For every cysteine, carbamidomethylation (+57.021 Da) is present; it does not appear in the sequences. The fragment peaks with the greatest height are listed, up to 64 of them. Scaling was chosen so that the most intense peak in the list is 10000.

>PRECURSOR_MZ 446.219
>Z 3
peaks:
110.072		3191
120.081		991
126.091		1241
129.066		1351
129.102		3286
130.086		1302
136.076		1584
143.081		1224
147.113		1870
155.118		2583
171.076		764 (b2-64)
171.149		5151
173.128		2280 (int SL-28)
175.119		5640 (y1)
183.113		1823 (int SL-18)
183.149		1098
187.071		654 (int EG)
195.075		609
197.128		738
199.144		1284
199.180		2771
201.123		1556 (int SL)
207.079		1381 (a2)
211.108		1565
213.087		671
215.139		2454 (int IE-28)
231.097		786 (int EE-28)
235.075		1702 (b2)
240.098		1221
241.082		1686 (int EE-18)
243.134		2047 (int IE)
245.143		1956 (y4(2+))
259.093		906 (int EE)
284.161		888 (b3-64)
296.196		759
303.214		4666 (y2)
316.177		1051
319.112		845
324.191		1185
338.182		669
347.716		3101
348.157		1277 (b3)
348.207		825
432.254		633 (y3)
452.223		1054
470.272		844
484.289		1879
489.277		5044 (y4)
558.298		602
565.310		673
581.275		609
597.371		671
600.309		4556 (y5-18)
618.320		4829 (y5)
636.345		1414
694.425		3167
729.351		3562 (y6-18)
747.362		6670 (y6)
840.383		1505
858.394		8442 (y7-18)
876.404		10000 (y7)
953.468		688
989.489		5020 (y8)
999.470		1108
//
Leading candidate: M[Oxidation]SLIEEEGEKR
Assignment confidence: 99%
Other possibilities: none close
Molecular formula: C54H93N15O22S; Calculated mass: 1335.6340 Da; Bond coverage: 9 of 10; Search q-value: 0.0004

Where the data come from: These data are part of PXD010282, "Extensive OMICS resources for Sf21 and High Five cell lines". The study covers Spodoptera frugiperda and Trichoplusia ni. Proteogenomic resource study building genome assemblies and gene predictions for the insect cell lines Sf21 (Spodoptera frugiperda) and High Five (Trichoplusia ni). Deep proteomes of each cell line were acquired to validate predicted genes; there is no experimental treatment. Experimental condition: strain: Sf21; material: cells; extract: tryptic peptides, high pH reversed-phase prefractionated; method: MaxQuant Andromeda peak list, HCD FTMS. The digesting enzyme was trypsin. Fragment peaks have been charge-reduced to 1+ wherever their charge could be determined.